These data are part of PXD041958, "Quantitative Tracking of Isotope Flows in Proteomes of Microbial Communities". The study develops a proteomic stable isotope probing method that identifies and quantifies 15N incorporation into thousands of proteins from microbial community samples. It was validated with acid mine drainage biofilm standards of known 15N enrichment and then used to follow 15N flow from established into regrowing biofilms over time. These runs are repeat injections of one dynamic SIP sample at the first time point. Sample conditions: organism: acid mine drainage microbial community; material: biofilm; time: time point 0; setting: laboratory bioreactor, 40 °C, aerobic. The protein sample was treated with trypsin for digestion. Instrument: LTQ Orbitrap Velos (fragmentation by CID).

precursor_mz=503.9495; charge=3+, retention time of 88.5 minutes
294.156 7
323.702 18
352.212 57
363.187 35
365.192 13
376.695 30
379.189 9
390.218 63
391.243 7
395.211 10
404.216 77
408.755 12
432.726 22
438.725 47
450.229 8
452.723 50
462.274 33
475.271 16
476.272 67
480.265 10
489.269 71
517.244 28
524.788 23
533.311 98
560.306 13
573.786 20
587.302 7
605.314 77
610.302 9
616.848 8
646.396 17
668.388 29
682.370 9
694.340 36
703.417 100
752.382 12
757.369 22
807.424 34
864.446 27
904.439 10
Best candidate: SSYKDLLGIAAIMK
Match confidence: almost certain
Other possibilities: none
Calculated monoisotopic mass: 1508.8273 Da
Precursor error: -0.4 ppm
Bond coverage: 9 of 13
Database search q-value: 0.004
Precursor neutral mass: 1508.827 Da
Interpreted peaks:
y6++: 323.702
y7++: 352.212
b7-H2O++: 395.211
b7++: 404.216
y8++: 408.755
b8++: 432.726
y4: 462.274
b9-H2O++: 480.265
b9++: 489.269
b10++: 524.788
y5: 533.311
b11++: 560.306
b12++: 616.848
y6: 646.396
y12++: 668.388
b13++: 682.370
b6: 694.340
y7: 703.417
b7: 807.424
b8: 864.446